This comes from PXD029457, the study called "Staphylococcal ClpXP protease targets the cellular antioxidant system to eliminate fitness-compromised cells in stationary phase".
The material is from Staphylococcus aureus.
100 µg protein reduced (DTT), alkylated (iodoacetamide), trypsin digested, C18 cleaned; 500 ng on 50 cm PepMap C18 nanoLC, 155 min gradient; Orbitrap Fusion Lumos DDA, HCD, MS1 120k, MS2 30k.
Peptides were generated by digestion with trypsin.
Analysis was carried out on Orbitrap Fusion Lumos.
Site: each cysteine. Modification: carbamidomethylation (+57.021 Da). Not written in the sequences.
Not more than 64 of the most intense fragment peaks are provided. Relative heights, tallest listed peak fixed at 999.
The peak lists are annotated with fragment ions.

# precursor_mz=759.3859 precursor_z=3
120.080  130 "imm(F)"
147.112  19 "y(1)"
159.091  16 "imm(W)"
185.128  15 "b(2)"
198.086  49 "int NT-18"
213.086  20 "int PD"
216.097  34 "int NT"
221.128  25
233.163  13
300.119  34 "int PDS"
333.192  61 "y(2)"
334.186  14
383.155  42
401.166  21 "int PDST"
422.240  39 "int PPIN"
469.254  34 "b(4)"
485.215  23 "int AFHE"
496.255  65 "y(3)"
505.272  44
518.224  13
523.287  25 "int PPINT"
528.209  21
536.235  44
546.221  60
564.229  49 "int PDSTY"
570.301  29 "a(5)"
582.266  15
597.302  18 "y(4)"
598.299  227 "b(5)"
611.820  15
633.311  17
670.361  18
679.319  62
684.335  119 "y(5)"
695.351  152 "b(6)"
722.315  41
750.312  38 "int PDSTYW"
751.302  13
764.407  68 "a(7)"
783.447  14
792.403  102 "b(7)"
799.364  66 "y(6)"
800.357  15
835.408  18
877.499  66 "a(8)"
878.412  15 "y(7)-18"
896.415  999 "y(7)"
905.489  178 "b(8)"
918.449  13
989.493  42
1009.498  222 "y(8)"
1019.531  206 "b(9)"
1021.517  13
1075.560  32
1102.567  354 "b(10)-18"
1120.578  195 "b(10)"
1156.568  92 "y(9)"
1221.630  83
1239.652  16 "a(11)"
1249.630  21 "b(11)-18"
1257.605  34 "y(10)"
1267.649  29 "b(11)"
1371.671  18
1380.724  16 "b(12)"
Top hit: IAFHEPPINTFLPDSTYWK
Conf.: near certain, 99%
Next best: none in contention
Theoretical neutral mass: 2275.1314 Da
Error: +2.0 ppm
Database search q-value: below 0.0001
Source protein: Uncharacterized hydrolase SAV2581 (SAV2581, Q99R57)
Taxon: Staphylococcus aureus